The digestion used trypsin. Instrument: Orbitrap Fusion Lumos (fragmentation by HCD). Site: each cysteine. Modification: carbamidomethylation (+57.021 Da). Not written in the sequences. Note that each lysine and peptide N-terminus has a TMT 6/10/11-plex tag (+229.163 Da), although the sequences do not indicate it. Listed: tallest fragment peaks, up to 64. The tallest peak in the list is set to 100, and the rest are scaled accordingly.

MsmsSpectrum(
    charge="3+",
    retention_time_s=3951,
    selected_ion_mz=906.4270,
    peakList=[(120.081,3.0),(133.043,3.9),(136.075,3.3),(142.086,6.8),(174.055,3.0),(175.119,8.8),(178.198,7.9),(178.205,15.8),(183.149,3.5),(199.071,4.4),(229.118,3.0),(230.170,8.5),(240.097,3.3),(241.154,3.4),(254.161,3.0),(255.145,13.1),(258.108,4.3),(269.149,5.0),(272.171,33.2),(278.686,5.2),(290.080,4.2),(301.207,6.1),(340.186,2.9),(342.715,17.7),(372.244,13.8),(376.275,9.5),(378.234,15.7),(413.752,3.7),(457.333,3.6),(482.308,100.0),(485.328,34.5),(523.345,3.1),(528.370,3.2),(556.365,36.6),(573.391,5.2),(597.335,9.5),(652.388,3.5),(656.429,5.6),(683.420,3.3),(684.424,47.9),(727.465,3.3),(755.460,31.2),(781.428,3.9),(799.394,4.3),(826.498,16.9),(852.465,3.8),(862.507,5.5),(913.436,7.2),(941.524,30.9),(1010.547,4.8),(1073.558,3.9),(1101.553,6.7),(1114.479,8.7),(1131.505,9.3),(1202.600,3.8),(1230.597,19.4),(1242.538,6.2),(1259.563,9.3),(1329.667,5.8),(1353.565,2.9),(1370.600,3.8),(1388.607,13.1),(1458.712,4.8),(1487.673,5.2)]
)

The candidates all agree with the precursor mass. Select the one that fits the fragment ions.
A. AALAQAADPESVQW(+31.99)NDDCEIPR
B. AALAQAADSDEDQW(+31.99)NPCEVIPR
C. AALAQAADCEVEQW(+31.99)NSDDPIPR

Best fit: C
Counting the matched b and y ions gives 10 for A, 10 for B and 22 for C.

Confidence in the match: 90%
Explained peaks: 133.043 immonium C(cam), 175.119 y1, 229.118 int EV, 230.170 whole tag, 240.097 int EQ-H2O, 254.161 y2-H2O, 255.145 y2-NH3, 258.108 int EQ, 272.171 y2, 290.080 int CE, 301.207 b1, 372.244 b2, 457.333 a3, 482.308 y4, 485.328 b3, 528.370 a4, 556.365 b4, 597.335 y5, 656.429 a5, 684.424 b5, 727.465 a6, 755.460 b6, 799.394 y7, 826.498 b7, 913.436 y8, 941.524 b8, 1073.558 a9, 1101.553 b9, 1114.479 y9-NH3, 1131.505 y9, 1202.600 a10, 1230.597 b10, 1242.538 y10-NH3, 1259.563 y10, 1329.667 b11, 1370.600 y11-H2O, 1388.607 y11, 1458.712 b12, 1487.673 y12